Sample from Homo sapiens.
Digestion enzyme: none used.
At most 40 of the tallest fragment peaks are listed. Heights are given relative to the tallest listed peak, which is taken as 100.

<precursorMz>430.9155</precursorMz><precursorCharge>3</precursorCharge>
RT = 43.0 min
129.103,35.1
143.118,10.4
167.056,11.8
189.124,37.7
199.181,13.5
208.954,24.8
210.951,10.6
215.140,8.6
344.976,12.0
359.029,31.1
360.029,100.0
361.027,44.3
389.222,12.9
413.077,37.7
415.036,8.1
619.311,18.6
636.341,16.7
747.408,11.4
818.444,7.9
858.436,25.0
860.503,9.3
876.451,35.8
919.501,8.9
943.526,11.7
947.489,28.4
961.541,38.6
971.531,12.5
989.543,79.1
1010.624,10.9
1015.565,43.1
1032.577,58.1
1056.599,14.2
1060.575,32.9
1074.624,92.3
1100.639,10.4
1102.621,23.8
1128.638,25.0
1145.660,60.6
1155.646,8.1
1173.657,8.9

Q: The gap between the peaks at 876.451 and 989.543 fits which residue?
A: The gap comes to 113.092. The residue that fits is leucine or isoleucine (L/I), residue mass 113.084.

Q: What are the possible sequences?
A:
1) KIM[Oxidation]TEKELLAV (very high)

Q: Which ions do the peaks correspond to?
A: [(189.124, "y2+"), (389.222, "b3+"), (619.311, "b5+"), (747.408, "b6+"), (876.451, "b7+"), (989.543, "b8+"), (1102.621, "b9+"), (1173.657, "b10+"), (858.436, "b7-H2O+"), (971.531, "b8-H2O+"), (1155.646, "b10-H2O+"), (961.541, "a8+"), (1074.624, "a9+"), (1145.660, "a10+")]

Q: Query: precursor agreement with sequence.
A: From the calculated m/z, 430.9161, an error of -1.4 ppm follows.

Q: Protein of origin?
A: Flotillin-2 (FLOT2, Q14254), residues 76 to 86.

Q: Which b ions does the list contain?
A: b3, b5, b6, b7, b8, b9 and b10.